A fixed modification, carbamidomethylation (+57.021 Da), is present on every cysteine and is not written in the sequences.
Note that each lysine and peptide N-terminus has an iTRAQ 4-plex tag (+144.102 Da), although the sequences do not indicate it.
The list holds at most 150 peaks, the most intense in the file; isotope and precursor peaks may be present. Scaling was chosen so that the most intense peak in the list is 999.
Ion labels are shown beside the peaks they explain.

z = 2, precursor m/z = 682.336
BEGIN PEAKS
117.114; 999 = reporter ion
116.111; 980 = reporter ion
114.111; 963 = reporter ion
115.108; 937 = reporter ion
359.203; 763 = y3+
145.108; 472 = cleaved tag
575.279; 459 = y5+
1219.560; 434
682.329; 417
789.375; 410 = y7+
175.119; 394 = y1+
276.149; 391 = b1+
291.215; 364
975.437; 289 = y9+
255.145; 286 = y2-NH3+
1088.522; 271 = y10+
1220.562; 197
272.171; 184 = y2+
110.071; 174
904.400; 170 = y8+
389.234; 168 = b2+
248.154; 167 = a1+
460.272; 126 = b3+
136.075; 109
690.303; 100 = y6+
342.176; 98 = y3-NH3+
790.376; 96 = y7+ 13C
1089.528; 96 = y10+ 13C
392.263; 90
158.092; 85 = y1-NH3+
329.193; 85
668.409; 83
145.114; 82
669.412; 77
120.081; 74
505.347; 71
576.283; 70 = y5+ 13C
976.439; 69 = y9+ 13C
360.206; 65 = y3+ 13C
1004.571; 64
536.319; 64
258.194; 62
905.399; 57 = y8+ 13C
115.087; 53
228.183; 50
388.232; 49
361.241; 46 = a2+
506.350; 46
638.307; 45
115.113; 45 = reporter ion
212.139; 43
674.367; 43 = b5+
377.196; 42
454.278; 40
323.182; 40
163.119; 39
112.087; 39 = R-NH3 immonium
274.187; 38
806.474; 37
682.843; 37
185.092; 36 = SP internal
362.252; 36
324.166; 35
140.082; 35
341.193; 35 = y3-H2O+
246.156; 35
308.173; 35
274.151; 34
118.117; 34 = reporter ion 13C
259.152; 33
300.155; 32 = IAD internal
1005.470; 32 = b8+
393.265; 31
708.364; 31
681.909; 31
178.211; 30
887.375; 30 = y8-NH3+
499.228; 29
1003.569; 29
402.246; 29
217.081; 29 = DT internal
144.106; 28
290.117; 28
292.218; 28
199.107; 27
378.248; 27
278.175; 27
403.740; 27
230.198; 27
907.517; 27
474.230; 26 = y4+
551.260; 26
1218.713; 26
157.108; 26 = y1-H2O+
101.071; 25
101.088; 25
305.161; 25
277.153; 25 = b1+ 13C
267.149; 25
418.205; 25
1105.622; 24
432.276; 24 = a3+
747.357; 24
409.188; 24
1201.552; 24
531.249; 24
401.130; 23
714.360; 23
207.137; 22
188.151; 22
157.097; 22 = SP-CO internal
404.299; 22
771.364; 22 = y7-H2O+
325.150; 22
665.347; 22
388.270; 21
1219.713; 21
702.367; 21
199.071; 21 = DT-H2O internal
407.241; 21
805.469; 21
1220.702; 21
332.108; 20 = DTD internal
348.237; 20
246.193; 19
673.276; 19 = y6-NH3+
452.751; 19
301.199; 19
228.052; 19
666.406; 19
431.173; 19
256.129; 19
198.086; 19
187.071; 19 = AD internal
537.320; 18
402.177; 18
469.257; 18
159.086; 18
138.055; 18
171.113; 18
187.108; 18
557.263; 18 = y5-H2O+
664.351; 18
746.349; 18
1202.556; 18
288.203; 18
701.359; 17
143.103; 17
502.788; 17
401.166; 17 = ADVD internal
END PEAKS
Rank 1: MIADVDTDSPR
Assignment confidence: confident, 99%
Could also be: none close
Modified residues: only the fixed ones
Monoisotopic mass: 1362.6571 Da
Backbone bonds with an ion: 10 of 10
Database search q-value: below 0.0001
Residues whose order the peaks leave open: none

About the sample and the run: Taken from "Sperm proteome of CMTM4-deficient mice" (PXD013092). The sample originates from Mus musculus. Conditions of this sample: material: sperm; itraq mix: Cmtm4 knockout and wild type. Digestion of the proteins employed trypsin. The measurements were made on Q Exactive.